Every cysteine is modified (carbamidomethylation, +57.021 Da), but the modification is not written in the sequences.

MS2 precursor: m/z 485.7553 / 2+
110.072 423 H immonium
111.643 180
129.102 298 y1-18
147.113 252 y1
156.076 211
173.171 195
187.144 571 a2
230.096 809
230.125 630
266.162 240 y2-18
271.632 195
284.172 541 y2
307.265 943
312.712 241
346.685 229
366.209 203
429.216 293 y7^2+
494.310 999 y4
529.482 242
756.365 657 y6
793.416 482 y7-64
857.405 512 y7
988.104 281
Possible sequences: {"ITM(ox)DPIHK": "very high, 99%"}
Mods: oxidation on M3
Elemental formula: C42H71N11O13S
Calculated monoisotopic mass: 969.4954 Da
Share of listed intensity explained: 55%
Bond coverage: 5 of 7
Protein match: Putative vitellogenin-2 (V5GJN1)
Location: 914-921

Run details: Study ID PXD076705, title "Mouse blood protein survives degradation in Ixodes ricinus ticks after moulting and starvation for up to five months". The material is from Ixodes ricinus. The study asks whether mouse blood proteins taken up by Ixodes ricinus larvae persist through moulting into nymphs and during later starvation, which is relevant to alpha-Gal sensitisation by ticks. Larvae were fed on mice and moulted into nymphs, and pooled nymphs were analysed at 0, 10 and 20 weeks of starvation. Unfed larvae served as the negative control. Digestion: trypsin. Acquisition details: instrument Q Exactive HF, fragmentation HCD.